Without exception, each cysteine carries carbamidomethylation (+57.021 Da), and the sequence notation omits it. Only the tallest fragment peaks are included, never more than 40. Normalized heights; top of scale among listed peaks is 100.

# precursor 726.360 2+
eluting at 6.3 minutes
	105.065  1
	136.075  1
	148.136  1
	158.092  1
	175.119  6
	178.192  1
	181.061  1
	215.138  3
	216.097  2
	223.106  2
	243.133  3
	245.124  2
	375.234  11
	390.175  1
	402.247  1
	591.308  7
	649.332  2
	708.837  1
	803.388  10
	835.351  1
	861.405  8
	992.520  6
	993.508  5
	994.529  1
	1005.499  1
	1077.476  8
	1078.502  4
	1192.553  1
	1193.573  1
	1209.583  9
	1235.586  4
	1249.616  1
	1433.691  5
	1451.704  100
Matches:
1) LESYRPDTDLSR (high)
Theoretical neutral mass: 1450.7052 Da
Backbone bonds with an ion: 5 of 11
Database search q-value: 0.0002
Precursor neutral mass: 1450.705 Da
Labelled peaks: 136.075: immonium Y, 158.092: y(1)-17, 175.119: y(1), 215.138: a(2), 243.133: b(2), 245.124: y(2)-17, 375.234: y(3), 591.308: y(5), 649.332: b(5), 803.388: y(7), 861.405: b(7), 1077.476: b(9), 1192.553: y(10)-17, 1209.583: y(10), 1451.704: precursor

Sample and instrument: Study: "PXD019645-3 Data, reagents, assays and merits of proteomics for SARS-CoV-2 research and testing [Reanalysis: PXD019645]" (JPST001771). Recorded for this sample: material: cells. Digest: trypsin. Instrument of acquisition: Orbitrap Fusion Lumos.